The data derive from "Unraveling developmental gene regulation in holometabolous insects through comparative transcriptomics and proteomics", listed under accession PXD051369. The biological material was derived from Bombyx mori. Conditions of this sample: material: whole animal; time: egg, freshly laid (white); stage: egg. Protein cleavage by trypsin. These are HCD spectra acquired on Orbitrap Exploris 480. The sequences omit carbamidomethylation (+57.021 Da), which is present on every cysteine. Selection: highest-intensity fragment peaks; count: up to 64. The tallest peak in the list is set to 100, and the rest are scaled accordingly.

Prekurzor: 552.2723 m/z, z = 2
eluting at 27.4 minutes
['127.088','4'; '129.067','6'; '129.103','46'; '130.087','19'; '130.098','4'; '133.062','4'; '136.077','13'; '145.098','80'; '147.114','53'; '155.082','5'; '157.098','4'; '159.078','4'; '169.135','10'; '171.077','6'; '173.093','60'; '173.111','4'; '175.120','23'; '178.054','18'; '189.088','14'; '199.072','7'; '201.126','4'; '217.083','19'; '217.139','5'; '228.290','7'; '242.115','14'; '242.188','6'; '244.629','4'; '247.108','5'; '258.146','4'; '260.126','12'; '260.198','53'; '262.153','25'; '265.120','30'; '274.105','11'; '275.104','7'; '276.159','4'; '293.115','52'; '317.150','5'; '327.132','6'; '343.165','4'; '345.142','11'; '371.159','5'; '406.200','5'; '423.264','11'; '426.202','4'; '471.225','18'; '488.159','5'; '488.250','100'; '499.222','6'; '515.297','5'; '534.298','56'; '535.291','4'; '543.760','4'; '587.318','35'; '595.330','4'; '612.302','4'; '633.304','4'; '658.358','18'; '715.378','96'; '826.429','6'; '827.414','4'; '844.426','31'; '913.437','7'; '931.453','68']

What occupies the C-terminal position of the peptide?
R = arginine.

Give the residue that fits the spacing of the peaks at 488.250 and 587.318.
The gap is 99.068, which matches valine (V), residue mass 99.068.

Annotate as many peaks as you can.
175.120: y1 +R; 262.153: y2 +S; 488.250: y4 +PE; 587.318: y5 +V; 658.358: y6 +A; 715.378: y7 +G; 844.426: y8 +E; 931.453: y9 +S; 173.093: b2 +TA; 260.126: b3 +S; 471.225: y4-NH3; 913.437: y9-H2O; 155.082: b2-H2O; 242.115: b3-H2O; 371.159: b4-H2O; 499.222: b6-H2O; 145.098: a2; 543.760: precursor-NH3 2+; 129.067: int. GA; 159.078: int. AS; 189.088: int. SE-CO; 199.072: int. SE-H2O; 217.083: int. SE; 274.105: int. SEG; 345.142: int. ASEG

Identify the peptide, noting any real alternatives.
* TASEGAVPESR: secure, 99%

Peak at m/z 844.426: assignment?
The signal at m/z 844.426 is annotated y8: the last 8 residues (EGAVPESR), charge 1+.

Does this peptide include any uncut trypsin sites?
None.

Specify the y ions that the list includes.
y1, y2, y4, y5, y6, y7, y8 and y9.

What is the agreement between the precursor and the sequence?
With a calculated m/z of 552.2700, the error comes to +4.1 ppm.